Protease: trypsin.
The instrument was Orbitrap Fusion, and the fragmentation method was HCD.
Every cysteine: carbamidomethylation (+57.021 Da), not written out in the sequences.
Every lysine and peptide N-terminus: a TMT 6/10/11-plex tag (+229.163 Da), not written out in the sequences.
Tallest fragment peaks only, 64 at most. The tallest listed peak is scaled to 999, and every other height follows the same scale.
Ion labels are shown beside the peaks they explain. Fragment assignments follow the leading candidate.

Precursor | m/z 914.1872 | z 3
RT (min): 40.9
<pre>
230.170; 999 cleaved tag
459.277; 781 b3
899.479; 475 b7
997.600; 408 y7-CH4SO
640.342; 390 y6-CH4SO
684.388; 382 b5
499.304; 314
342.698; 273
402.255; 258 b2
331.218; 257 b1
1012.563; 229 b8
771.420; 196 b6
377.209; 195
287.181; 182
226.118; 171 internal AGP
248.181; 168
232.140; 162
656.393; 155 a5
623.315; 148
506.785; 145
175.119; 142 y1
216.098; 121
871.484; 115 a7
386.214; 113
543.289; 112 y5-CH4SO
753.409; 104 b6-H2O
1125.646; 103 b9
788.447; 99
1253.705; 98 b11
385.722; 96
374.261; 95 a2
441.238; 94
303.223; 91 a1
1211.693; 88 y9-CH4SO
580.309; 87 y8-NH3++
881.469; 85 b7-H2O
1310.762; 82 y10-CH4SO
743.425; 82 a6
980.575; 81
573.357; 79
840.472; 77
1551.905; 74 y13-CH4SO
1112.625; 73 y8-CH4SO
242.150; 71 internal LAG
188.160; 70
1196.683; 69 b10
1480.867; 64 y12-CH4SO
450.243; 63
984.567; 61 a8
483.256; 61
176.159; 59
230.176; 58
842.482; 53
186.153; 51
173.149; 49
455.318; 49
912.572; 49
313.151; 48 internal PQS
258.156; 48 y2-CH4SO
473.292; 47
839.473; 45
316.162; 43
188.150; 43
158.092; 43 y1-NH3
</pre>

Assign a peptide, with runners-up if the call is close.
1) TAGPQSQLLAGIVVDKPPSTM[+15.9949]R (very strong)

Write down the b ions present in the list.
b1, b2, b3, b5, b6, b7, b8, b9, b10 and b11.